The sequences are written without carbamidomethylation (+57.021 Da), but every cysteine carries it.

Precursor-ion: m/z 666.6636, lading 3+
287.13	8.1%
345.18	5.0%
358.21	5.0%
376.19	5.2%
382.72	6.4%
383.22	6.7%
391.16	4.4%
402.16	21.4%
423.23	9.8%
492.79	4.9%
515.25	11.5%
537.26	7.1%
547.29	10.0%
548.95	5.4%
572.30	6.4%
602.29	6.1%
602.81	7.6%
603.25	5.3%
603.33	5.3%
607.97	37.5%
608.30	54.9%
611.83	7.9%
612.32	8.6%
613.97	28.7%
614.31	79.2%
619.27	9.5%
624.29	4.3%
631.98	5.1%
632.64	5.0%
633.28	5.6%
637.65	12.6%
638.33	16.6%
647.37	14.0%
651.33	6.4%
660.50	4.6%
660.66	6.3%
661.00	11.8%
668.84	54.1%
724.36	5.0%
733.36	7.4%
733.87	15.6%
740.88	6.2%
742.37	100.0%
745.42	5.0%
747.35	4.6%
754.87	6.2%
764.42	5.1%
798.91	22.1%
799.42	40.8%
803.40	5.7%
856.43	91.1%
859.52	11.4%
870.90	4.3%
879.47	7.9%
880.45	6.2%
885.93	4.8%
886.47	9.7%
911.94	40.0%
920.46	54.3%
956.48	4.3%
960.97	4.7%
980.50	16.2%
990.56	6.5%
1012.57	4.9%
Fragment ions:
ion	m/z
b3	287.13
y6++	382.72
b4	402.16
y3	423.23
b5	515.25
y4	537.26
y9++	547.29
y10-NH3++	602.81
y15+++	613.97
y16+++	637.65
parent-H2O+++	660.66
parent-NH3+++	661.00
y11++	668.84
y12-H2O++	733.36
y12-NH3++	733.87
y12++	742.37
y6	764.42
y13++	798.91
y13++ isotope	799.42
y14++	856.43
y7	879.47
y15-NH3++	911.94
y15++	920.46
y8	980.50
Call: SAQDLFDQLTDVKNFEK
Est. probability: 99%
Modified residues: none; Calculated mass: 1996.9742 Da; Intensity explained: 59%; Cleavages seen: 12 of 16; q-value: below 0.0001; Neutral mass: 1996.969 Da; Order taken from the database: D7-Q8, V12-K13, F15-K17

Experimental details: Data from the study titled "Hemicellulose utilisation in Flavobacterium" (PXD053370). The sample is from Flavobacterium sp. F52. Sample conditions: strain: DSM2064 (UW101); material: whole cells; medium: minimal A medium with glucose. The digesting enzyme was trypsin. Spectra from Orbitrap Fusion.